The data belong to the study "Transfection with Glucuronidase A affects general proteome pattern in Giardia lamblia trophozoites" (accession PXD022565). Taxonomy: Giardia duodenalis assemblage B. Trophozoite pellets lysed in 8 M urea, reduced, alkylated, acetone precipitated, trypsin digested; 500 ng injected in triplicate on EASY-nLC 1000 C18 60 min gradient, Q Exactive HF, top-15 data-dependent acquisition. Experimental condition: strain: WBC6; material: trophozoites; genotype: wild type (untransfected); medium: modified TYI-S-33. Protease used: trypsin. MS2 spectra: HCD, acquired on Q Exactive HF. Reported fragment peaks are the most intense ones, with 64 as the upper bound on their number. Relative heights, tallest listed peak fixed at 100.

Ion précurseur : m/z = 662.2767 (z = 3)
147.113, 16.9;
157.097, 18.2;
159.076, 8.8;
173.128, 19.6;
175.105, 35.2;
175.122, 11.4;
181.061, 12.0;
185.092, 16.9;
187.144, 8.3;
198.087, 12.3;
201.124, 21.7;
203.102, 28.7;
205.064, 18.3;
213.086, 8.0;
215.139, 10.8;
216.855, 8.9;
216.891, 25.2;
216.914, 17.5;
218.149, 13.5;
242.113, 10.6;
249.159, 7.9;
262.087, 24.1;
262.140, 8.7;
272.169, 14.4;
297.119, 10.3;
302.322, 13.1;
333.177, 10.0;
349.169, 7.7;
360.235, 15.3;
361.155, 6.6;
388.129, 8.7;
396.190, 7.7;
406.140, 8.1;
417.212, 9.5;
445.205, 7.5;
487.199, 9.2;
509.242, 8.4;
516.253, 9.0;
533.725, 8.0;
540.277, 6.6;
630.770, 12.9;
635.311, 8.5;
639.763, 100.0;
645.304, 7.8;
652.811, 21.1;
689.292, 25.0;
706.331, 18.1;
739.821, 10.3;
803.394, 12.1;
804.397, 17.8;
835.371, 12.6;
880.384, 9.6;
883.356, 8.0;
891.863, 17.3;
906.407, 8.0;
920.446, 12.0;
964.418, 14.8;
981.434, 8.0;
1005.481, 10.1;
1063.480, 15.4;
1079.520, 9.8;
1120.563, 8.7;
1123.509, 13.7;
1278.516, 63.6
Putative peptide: TTGSC(+57.02)TVPDC(+57.02)AEC(+57.02)ADGRK
Probability: 99%
Monoisotopic mass: 1983.8085 Da
Error: -0.1 ppm
Matched intensity: 51%
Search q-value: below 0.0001
Observed mass: 1983.808 Da
Fragment annotation: y1+ at 147.113; int. TG at 159.076; int. TV-CO at 173.128; a2+ at 175.105; b2-H2O+ at 185.092; int. TV at 201.124; b2+ at 203.102; int. PD at 213.086; b3-H2O+ at 242.113; int. C(+57.02)T at 262.087; y3+ at 360.235; int. C(+57.02)TV at 361.155; int. TGSC(+57.02) at 406.140; y9++ at 533.725; y11++ at 639.763; y12++ at 689.292; y6+ at 706.331; y13++ at 739.821; y7+ at 835.371; y16-NH3++ at 883.356; y16++ at 891.863; y8+ at 906.407; y11+ at 1278.516